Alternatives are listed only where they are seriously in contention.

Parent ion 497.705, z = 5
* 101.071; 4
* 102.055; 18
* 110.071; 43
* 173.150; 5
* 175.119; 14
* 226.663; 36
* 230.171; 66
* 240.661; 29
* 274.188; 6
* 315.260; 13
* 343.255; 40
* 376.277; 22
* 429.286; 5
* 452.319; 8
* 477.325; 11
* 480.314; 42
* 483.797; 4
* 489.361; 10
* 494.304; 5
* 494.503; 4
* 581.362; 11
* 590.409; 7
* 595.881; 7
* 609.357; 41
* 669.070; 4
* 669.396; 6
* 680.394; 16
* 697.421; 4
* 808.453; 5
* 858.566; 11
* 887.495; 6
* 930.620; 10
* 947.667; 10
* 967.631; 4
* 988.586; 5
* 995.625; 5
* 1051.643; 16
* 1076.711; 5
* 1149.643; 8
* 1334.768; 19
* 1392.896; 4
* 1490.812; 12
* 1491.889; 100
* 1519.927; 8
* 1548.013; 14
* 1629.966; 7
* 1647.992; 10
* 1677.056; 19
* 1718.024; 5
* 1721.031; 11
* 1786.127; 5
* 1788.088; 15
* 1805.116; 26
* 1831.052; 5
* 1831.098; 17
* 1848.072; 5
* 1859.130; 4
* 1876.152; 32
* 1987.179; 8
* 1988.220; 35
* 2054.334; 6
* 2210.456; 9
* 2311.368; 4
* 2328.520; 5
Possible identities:
#1 (tmt)-LHEAQEK(tmt)NEK(tmt)LTK(tmt)	secure
PTMs: a TMT 6/10/11-plex tag on the N-terminus, a TMT 6/10/11-plex tag on K7, a TMT 6/10/11-plex tag on K10 and a TMT 6/10/11-plex tag on K13 | Intensity explained: 56% | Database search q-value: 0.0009 | Protein: Cytospin-A (SPECC1L, Q69YQ0) | Protein positions: 778-790 | Precursor neutral mass: 2483.489 Da
Peak labels: immonium Q at 101.071, immonium E at 102.055, immonium H at 110.071, tag ion at 230.171, b2++ at 240.661, a1 at 315.260, b1 at 343.255, y1 at 376.277, a2 at 452.319, y2 at 477.325, b2 at 480.314, precursor-NH3^5 at 494.304, precursor-NH3^5 13C at 494.503, a3 at 581.362, y3 at 590.409, y6++ at 595.881, b3 at 609.357, y11+++ at 669.070, b4 at 680.394, b5 at 808.453, y4 at 947.667, y5 at 1076.711, y7 at 1548.013, y8 at 1677.056, y9-NH3 at 1788.088, y9 at 1805.116, y10-NH3 at 1859.130, y10 at 1876.152, y11-H2O at 1987.179

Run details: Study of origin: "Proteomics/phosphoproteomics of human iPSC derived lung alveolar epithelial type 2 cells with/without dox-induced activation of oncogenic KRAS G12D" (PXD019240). The sample originates from Homo sapiens. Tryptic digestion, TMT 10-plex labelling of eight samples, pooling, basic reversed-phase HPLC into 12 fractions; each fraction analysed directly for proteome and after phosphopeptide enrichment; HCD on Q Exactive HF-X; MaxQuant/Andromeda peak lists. The sample: strain: iPSC line with NKX2-1 GFP and SFTPC tdTomato reporters; material: iPSC-derived alveolar epithelial type 2 cells; genotype: doxycycline-inducible KRAS G12D in AAVS1; extract: whole proteome; tmt mix: doxycycline vs vehicle. The enzyme used for digestion was trypsin. The mass spectrometer used for acquisition was Q Exactive HF-X. Processing: isotope clusters collapsed and converted to charge 1; other peaks left as measured.